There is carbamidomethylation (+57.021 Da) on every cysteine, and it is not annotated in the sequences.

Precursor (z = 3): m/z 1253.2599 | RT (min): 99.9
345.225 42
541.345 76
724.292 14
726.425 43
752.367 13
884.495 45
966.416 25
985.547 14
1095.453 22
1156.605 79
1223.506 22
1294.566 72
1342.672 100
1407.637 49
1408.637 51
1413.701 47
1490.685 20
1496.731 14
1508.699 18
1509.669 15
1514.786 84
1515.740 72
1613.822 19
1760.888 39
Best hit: AAEDHAEEIEQALTGADM[Oxidation]VFVTAGEGGGTGTGGAPVVAR (good)
PTMs: oxidation on M18 | Chemical formula: C157H249N45O60S | Calculated mass: 3756.7537 Da | Precursor mass error: +1.1 ppm | Intensity explained: 82% | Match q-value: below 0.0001 | Source protein: Cell division protein FtsZ (ftsZ, A0ACD4BA80) | Residues: 78-116 | Order taken from the database: A1-E7, E8-I9, G15-V19, V21-T22, G24-E25, G30-T31, G32-A34, P35-V36, V37-R39
Identified fragments: 345.225 (y3), 541.345 (y5), 724.292 (b7), 726.425 (y8), 884.495 (y10), 966.416 (b9), 985.547 (y11), 1095.453 (b10), 1156.605 (y14), 1223.506 (b11), 1294.566 (b12), 1342.672 (y16), 1407.637 (b13), 1408.637 (b13 isotope), 1413.701 (y17), 1490.685 (b14-H2O), 1496.731 (y18-H2O), 1508.699 (b14), 1613.822 (y19), 1760.888 (y20)

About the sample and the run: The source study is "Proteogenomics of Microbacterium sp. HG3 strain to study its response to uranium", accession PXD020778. The sample comes from Microbacterium sp. Sample details: strain: HG3. Peptides were generated by digestion with trypsin. Data were collected on Q Exactive HF.